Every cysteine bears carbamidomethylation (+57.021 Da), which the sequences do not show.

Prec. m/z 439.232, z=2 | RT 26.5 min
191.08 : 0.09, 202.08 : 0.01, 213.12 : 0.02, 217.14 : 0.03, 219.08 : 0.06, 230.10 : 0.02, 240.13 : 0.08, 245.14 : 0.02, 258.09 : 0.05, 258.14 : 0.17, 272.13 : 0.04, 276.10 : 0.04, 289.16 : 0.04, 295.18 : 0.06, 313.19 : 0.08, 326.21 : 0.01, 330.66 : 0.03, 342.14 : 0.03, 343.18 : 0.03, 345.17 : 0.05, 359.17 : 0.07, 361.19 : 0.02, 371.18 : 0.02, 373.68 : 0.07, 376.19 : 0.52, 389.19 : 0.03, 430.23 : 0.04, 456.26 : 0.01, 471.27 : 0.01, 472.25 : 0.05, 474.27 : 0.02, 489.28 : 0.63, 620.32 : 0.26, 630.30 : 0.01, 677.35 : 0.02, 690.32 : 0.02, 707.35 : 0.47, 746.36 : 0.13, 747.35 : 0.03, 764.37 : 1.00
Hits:
#1 LGSMISNR - 0.99
Mods: none; Elemental formula: C35H64N12O12S; Calculated mass: 876.4487 Da; Intensity explained: 91%; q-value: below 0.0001; From protein: NADH-ubiquinone oxidoreductase B15 subunit (CTHT_0024350, G0S5C8); Position in protein: 18-25; Organism: Chaetomium thermophilum; Precursor neutral mass: 876.449 Da; Order taken from the database: N7-R8
Fragment matches: 764.37 -> y7; 489.28 -> y4; 376.19 -> y3; 707.35 -> y6; 620.32 -> y5; 258.14 -> b3; 746.36 -> y7-H2O; 191.08 -> internal-SM-CO; 240.13 -> b3-H2O; 373.68 -> y7-H2O^2+; 359.17 -> y3-NH3; 219.08 -> internal-SM; 258.09 -> internal-GSM-H2O; 345.17 -> y6-H2O^2+; 472.25 -> y4-NH3; 430.23 -> p-H2O^2+; 289.16 -> y2; 276.10 -> internal-GSM; 272.13 -> y2-NH3; 389.19 -> b4; 361.19 -> a4; 245.14 -> y4^2+; 371.18 -> b4-H2O; 690.32 -> y6-NH3; 471.27 -> y4-H2O; 202.08 -> internal-SN

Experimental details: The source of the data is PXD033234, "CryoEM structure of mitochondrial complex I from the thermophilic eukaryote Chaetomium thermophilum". The sample was prepared from Thermochaetoides thermophila. The proteins underwent trypsin digestion. Instrument and fragmentation method: Orbitrap Fusion Lumos, HCD.